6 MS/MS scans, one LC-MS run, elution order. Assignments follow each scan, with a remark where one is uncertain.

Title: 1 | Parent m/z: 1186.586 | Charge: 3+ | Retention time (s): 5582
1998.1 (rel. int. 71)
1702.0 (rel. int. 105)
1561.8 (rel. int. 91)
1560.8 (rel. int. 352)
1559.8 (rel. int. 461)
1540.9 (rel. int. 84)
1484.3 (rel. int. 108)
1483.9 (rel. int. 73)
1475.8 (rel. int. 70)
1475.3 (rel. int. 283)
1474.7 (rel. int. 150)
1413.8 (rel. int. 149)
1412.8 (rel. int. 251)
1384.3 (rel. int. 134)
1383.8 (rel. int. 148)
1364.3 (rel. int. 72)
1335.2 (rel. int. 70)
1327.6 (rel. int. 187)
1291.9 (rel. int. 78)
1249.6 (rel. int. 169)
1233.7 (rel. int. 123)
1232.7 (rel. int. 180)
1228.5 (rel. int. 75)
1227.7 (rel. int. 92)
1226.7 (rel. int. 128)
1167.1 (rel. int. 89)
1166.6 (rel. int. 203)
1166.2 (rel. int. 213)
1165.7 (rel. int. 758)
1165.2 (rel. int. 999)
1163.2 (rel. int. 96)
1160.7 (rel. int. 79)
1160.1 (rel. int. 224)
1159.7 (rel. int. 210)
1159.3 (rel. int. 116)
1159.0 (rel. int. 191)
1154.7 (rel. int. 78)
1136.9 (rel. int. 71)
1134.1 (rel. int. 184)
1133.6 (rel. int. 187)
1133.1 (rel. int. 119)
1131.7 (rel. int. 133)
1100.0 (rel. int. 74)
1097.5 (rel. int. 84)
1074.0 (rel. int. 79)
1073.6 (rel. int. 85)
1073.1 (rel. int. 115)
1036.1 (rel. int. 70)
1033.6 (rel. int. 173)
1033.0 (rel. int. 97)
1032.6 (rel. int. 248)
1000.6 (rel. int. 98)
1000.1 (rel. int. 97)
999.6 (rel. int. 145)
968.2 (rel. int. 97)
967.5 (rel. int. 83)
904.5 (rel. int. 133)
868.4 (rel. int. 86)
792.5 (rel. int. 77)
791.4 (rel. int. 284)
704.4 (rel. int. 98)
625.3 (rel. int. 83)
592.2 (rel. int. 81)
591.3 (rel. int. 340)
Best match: [TMTpro]-LTGYETQEGEFPM[Oxidation]VNNGHTVQISLPSTMR at M+1
P(correct): 85%
Modified residues: a TMTpro tag on the N-terminus and oxidation on M13 | Calculated monoisotopic mass: 3555.7299 Da | Intensity explained: 49% | Bonds covered: 12 of 28 | Protein match: Carbonic anhydrase (CA6, F7GGG0) | Taxon: Macaca mulatta | Residues whose order the peaks leave open: L1-Q7, G9-E10, P12-N15, N16-H18, P25-R29
Annotated peaks:
| m/z | ion |
|---|---|
| 591.3 | y5 |
| 704.4 | y6 +L |
| 791.4 | y7 +S |
| 904.5 | y8 +I |
| 1032.6 | y9 +Q |
| 1131.7 | y10 +V |
| 1232.7 | y11 +T |
| 1540.9 | y14 +NGH |
| 1998.1 | y18 |
| 999.6 | y18^2+ |
| 1073.1 | y19^2+ +F |
| 1165.7 | y21^2+ +GE |
| 1097.5 | b7 |
| 1226.7 | b8 +E |
| 1412.8 | b10 +GE |
| 1559.8 | b11 +F |
| 1163.2 | b18^2+ |
| 1327.6 | b21^2+ +TVQ |
| 1383.8 | b22^2+ +I |
| 1483.9 | b24^2+ +SL |
| 1474.7 | b24-H2O^2+ |
| 868.4 | b5 or y16-H2O^2+ |
| 592.2 | y5 M+1 |
| 792.5 | y7 M+1 |
| 1227.7 | b8 M+1 |
| 1233.7 | y11 M+1 |
| 1413.8 | b10 M+1 |
| 1560.8 | b11 M+1 |

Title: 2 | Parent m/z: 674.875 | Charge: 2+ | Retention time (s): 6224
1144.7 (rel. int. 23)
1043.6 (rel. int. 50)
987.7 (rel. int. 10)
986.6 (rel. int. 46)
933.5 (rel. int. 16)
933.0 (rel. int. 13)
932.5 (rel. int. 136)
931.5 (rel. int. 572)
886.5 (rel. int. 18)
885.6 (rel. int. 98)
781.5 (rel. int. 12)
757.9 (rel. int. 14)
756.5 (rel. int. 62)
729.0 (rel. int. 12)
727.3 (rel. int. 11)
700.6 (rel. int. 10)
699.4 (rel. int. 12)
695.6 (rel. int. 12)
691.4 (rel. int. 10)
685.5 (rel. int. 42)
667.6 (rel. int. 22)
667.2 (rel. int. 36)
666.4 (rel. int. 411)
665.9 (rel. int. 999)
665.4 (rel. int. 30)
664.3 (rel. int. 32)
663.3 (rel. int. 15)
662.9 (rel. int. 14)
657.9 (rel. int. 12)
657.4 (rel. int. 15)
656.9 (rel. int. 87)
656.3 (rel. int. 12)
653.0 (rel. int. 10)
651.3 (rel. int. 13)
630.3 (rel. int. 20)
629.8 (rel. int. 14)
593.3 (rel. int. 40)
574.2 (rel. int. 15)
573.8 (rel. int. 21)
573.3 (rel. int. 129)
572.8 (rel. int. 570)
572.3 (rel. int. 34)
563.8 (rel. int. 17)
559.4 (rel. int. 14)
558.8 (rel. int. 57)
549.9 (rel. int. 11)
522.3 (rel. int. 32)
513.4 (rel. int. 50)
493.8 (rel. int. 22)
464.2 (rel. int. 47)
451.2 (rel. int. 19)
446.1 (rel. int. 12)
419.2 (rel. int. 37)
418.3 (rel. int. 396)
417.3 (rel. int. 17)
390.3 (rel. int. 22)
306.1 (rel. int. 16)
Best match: [TMTpro]-IPGIAETGTW
P(correct): 99%
Modified residues: a TMTpro tag on the N-terminus | Calculated monoisotopic mass: 1347.7359 Da | Intensity explained: 59% | Bonds covered: 8 of 9 | Protein match: VWFA domain-containing protein (LOC715292, F6Q2F7) | Taxon: Macaca mulatta | Peptide ends: one end was not made by the enzyme | Residues whose order the peaks leave open: P2-G3
Annotated peaks:
| m/z | ion |
|---|---|
| 464.2 | y4 |
| 593.3 | y5 +E |
| 664.3 | y6 +A |
| 931.5 | y9 +PGI |
| 418.3 | b1 +[TMTpro]-I |
| 572.3 | b3 +PG |
| 685.5 | b4 +I |
| 756.5 | b5 +A |
| 885.6 | b6 +E |
| 986.6 | b7 +T |
| 1043.6 | b8 +G |
| 1144.7 | b9 +T |
| 390.3 | a1 |
| 665.9 | precursor-H2O^2+ |
| 419.2 | b1 M+1 |
| 886.5 | b6 M+1 |
| 932.5 | y9 M+1 |
| 987.7 | b7 M+1 |

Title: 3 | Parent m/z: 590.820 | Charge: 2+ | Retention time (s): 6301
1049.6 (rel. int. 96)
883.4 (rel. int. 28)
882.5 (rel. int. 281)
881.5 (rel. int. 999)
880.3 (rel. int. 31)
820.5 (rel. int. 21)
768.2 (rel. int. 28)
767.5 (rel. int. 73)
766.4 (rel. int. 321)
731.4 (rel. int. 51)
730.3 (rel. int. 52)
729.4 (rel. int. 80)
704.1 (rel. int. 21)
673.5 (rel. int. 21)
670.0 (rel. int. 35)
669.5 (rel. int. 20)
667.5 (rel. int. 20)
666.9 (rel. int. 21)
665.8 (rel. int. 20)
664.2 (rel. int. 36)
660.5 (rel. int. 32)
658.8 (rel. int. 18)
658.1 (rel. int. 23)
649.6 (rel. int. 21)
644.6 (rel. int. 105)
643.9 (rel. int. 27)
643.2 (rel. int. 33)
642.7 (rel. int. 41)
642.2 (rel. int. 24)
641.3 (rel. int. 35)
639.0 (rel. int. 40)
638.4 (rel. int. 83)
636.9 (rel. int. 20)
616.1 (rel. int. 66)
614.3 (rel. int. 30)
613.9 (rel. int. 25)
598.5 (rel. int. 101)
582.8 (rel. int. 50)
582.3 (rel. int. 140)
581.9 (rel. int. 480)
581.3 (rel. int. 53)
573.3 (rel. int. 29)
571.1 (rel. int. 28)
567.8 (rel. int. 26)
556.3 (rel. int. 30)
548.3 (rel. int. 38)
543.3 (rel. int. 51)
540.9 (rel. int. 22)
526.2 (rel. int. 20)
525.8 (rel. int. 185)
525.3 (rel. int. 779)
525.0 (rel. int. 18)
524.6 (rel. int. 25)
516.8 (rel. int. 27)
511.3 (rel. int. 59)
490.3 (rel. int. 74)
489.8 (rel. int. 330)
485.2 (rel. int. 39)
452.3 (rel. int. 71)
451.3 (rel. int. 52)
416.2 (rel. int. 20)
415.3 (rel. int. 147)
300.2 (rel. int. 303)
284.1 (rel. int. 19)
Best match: [TMTpro]-FWQDPAL
P(correct): 98%
Modified residues: a TMTpro tag on the N-terminus | Calculated monoisotopic mass: 1179.6249 Da | Intensity explained: 49% | Bonds covered: 5 of 6 | Protein match: Extracellular matrix protein 1 (ECM1, A0A5K1UPK1) | Taxon: Macaca mulatta | Peptide ends: one end was not made by the enzyme | Residues whose order the peaks leave open: P5-A6
Annotated peaks:
| m/z | ion |
|---|---|
| 300.2 | y3 +PAL |
| 415.3 | y4 +D |
| 543.3 | y5 +Q |
| 729.4 | y6 +W |
| 452.3 | b1 +[TMTpro]-F |
| 638.4 | b2 +W |
| 766.4 | b3 +Q |
| 881.5 | b4 +D |
| 1049.6 | b6 +PA |
| 581.9 | precursor-H2O^2+ |
| 416.2 | y4 M+1 |
| 767.5 | b3 M+1 |
| 882.5 | b4 M+1 |

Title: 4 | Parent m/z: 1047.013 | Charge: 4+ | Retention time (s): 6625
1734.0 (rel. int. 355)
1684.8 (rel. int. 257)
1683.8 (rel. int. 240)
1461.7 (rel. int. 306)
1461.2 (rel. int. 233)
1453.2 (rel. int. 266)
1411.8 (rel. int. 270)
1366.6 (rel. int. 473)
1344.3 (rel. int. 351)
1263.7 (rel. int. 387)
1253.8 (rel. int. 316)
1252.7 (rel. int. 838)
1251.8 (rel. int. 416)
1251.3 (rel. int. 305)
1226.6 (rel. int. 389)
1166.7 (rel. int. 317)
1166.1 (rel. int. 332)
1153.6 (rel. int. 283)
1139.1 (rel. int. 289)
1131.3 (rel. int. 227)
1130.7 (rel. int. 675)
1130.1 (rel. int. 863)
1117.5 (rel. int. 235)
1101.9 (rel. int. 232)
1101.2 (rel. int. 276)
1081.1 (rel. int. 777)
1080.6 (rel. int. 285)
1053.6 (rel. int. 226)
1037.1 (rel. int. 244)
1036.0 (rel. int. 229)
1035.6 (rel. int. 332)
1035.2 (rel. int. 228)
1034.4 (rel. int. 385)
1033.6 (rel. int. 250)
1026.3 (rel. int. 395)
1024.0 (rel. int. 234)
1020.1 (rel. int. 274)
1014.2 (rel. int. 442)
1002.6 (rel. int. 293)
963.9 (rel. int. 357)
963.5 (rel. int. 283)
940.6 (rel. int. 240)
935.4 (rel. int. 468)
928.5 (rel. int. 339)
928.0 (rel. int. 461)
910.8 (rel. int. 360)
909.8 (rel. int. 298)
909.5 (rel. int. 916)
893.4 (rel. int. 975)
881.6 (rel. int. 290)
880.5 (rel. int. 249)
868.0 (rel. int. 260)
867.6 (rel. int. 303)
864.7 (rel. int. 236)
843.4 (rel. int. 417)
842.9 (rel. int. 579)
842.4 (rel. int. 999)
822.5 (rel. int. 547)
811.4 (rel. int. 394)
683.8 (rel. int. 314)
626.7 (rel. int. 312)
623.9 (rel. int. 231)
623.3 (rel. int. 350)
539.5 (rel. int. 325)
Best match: [TMTpro]-IADAFSPASVDNQLNAQLVAGNPGYNPYVEC[Carbamidomethyl]QDSVR at M+1
P(correct): 45%
Also possible: [TMTpro]-IADAFSPASVDNQLNAQLVAGN[Deamidated]PGYNPYVEC[Carbamidomethyl]QDSVR, probability 20%; [TMTpro]-IADAFSPASVDN[Deamidated]QLNAQLVAGNPGYNPYVEC[Carbamidomethyl]QDSVR, probability 10%; [TMTpro]-IADAFSPASVDNQ[Deamidated]LNAQLVAGNPGYNPYVEC[Carbamidomethyl]QDSVR, probability 5%
Annotated peaks (first sequence):
| m/z | ion |
|---|---|
| 893.4 | y7 |
| 1252.7 | y10 +PYV |
| 1366.6 | y11 +N |
| 1683.8 | y14 +PGY |
| 842.4 | y14^2+ |
| 928.0 | y16^2+ +GN |
| 963.5 | y17^2+ +A |
| 1461.2 | y26^2+ |
| 822.5 | b5 |
| 909.5 | b6 +S |
| 1263.7 | b10 |
| 1734.0 | b14 |
| 1080.6 | b18^2+ |
| 1130.1 | b19^2+ +V |
| 1166.1 | b20^2+ +A |
| 1251.3 | b22^2+ +GN |
| 881.6 | a6 |
| 1253.8 | y10 M+1 |
| 1684.8 | y14 M+1 |

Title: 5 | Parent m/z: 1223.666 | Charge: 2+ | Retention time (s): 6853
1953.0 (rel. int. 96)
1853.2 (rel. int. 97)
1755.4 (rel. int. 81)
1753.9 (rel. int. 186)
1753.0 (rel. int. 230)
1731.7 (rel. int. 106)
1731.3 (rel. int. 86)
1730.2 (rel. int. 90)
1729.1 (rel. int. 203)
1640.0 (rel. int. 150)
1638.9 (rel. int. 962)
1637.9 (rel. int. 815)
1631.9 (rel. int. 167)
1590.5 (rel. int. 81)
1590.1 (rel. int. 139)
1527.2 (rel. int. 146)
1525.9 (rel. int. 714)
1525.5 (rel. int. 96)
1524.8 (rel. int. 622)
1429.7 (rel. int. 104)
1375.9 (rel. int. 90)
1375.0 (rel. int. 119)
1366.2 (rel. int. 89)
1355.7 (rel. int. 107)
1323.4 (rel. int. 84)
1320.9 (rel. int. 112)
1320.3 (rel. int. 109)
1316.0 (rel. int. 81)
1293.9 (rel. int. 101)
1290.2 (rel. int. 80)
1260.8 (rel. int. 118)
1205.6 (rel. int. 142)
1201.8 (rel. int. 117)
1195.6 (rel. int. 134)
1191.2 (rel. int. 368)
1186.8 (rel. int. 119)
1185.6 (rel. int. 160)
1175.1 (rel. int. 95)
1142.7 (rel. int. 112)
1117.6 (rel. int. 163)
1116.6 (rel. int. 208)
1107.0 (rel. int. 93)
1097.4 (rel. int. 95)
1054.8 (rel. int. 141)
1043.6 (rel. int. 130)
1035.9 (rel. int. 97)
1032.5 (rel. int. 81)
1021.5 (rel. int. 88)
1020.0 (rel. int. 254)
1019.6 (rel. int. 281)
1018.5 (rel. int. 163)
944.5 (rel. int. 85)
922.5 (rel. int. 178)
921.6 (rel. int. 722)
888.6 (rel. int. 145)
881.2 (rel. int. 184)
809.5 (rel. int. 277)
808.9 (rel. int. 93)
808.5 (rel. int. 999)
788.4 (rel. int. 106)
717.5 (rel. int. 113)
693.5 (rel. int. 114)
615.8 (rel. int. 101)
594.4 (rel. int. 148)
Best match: [TMTpro]-TSTVDLPIENQLLWQIDR at M+1
P(correct): 70%
Also possible: [TMTpro]-TSTVDLPIEN[Deamidated]QLLWQIDR, probability 10%; [TMTpro]-TSTVDLPIENQLLWQ[Deamidated]IDR, probability 5%
Protein match: Heat shock 70 kDa protein 4 (HSPA4, G7MUB7) | Taxon: Macaca mulatta
Annotated peaks (first sequence):
| m/z | ion |
|---|---|
| 717.5 | y5 |
| 1185.6 | y9 |
| 1524.8 | y12 +PIE |
| 1637.9 | y13 +L |
| 1753.0 | y14 +D |
| 1953.0 | y16 +TV |
| 594.4 | b3 +[TMTpro]-TST |
| 693.5 | b4 +V |
| 808.5 | b5 +D |
| 921.6 | b6 +L |
| 1260.8 | b9 +PIE |
| 1729.1 | b13 |
| 922.5 | b6 M+1 |
| 1638.9 | y13 M+1 |
| 1730.2 | b13 M+1 |
| 1753.9 | y14 M+1 |

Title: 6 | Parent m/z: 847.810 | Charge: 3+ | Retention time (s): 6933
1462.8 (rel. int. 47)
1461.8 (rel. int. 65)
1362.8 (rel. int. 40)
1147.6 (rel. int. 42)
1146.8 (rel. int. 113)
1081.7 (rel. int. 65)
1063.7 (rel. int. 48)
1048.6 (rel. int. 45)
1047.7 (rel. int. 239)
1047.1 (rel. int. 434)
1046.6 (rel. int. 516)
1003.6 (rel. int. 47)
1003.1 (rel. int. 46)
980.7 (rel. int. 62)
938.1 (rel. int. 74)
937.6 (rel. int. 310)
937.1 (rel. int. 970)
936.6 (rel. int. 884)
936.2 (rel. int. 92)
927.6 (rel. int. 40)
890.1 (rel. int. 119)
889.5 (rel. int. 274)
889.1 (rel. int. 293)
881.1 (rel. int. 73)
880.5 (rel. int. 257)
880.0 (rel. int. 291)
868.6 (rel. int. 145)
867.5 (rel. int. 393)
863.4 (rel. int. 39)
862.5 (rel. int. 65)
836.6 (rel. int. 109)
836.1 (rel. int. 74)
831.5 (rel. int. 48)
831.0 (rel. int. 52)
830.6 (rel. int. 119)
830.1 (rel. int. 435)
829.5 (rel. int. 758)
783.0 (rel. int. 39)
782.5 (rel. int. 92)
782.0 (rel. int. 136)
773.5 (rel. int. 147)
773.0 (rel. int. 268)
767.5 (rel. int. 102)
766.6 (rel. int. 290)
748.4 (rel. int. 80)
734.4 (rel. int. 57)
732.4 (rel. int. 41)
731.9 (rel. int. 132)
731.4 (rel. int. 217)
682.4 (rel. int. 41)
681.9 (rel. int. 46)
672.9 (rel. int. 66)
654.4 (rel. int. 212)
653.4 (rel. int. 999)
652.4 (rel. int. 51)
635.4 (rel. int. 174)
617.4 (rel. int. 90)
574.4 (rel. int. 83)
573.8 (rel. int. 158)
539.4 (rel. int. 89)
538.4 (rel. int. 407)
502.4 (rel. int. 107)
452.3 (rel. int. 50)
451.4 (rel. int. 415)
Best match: [TMTpro]-LAQYSGRTTLTSREVQTAVR
P(correct): 15%
Also possible: [TMTpro]-ISSRSGNISQQAVQ[Deamidated]LESK[TMTpro], probability 10%; [TMTpro]-ISSRSGNISQQAVQLESK[TMTpro] at M+1, probability 5%
Annotated peaks (first sequence):
| m/z | ion |
|---|---|
| 574.4 | y5 |
| 1146.8 | y10 |
| 573.8 | y10^2+ |
| 1461.8 | y13 +TTL |
| 731.4 | y13^2+ |
| 617.4 | b3 +[TMTpro]-LAQ |
| 867.5 | b5 +YS |
| 1063.7 | b7-NH3 |
| 868.6 | b5 M+1 |
| 1147.6 | y10 M+1 |
| 1462.8 | y13 M+1 |

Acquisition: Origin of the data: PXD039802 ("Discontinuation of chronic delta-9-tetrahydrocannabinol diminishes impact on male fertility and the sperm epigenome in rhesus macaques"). The sample analysed here came from Macaca mulatta. Digested with trypsin. The instrument in this experiment was Orbitrap Fusion. Fragment m/z values are accurate only to about 0.5.